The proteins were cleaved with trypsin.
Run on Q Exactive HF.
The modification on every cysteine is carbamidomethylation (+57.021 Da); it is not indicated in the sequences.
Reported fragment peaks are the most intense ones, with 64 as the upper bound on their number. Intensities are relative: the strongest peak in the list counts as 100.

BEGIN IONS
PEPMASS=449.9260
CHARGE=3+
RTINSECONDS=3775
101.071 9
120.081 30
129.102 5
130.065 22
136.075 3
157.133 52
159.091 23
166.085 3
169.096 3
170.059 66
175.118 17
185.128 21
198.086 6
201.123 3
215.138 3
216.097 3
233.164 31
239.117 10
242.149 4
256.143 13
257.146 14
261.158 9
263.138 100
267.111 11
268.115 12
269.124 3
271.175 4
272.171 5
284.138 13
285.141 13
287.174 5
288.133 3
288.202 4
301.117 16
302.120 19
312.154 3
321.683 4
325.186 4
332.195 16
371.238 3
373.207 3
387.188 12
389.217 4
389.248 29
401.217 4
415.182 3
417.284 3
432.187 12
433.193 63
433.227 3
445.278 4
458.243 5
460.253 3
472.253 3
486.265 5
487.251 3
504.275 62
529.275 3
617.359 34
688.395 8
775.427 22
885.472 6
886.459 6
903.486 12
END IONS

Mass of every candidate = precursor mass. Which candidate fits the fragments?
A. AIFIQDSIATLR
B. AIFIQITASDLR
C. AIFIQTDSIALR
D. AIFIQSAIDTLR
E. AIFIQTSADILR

Answer: D
Matched b and y fragment ions: 8 for A, 7 for B, 7 for C, 11 for D and 7 for E.

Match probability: 99%
Fragment assignments:
- 101.071: Imm-Q
- 120.081: Imm-F
- 157.133: a2
- 175.118: y1
- 185.128: b2
- 271.175: y2-NH3
- 288.202: y2
- 332.195: b3
- 371.238: y3-H2O
- 387.188: int. SAID
- 389.217: int. FIQ
- 389.248: y3
- 417.284: a4
- 445.278: b4
- 486.265: y4-H2O
- 487.251: y4-NH3
- 504.275: y4
- 617.359: y5
- 688.395: y6
- 775.427: y7
- 885.472: y8-H2O
- 886.459: y8-NH3
- 903.486: y8